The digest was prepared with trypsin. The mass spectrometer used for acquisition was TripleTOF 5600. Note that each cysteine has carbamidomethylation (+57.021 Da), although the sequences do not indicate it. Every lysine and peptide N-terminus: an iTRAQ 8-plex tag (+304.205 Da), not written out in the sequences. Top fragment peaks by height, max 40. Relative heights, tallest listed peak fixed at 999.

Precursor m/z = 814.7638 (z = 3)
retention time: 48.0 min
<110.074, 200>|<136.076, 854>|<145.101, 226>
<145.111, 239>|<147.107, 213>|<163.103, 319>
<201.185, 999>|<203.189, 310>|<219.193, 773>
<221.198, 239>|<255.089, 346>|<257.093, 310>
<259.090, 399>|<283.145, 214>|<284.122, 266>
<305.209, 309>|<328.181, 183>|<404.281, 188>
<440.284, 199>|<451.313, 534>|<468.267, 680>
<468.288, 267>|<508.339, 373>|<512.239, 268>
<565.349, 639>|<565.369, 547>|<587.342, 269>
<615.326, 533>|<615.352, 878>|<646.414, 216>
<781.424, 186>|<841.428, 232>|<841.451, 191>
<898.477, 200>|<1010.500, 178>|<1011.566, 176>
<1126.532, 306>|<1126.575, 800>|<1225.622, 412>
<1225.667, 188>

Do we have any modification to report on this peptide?
No reportable modification.

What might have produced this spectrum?
YFPEGIDVYFENVGGK, 0.95

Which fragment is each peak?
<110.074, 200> [none]|<136.076, 854> [Imm-Y]|<145.101, 226> [none]
<145.111, 239> [none]|<147.107, 213> [none]|<163.103, 319> [none]
<201.185, 999> [none]|<203.189, 310> [none]|<219.193, 773> [none]
<221.198, 239> [none]|<255.089, 346> [none]|<257.093, 310> [none]
<259.090, 399> [none]|<283.145, 214> [none]|<284.122, 266> [none]
<305.209, 309> [none]|<328.181, 183> [none]|<404.281, 188> [none]
<440.284, 199> [a1]|<451.313, 534> [y1]|<468.267, 680> [none]
<468.288, 267> [b1]|<508.339, 373> [y2]|<512.239, 268> [internal-PEGID]
<565.349, 639> [none]|<565.369, 547> [y3]|<587.342, 269> [a2]
<615.326, 533> [none]|<615.352, 878> [b2]|<646.414, 216> [none]
<781.424, 186> [none]|<841.428, 232> [none]|<841.451, 191> [b4]
<898.477, 200> [b5]|<1010.500, 178> [none]|<1011.566, 176> [b6]
<1126.532, 306> [none]|<1126.575, 800> [b7]|<1225.622, 412> [b8]
<1225.667, 188> [none]

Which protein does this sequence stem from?
2-alkenal reductase (NADP(+)-dependent) (Ahy_B09g095472, A0A444XES3), residues 223 to 238; it is shared, with other genes numbering 1.

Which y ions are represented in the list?
y1, y2 and y3.

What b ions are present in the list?
b1, b2, b4, b5, b6, b7 and b8.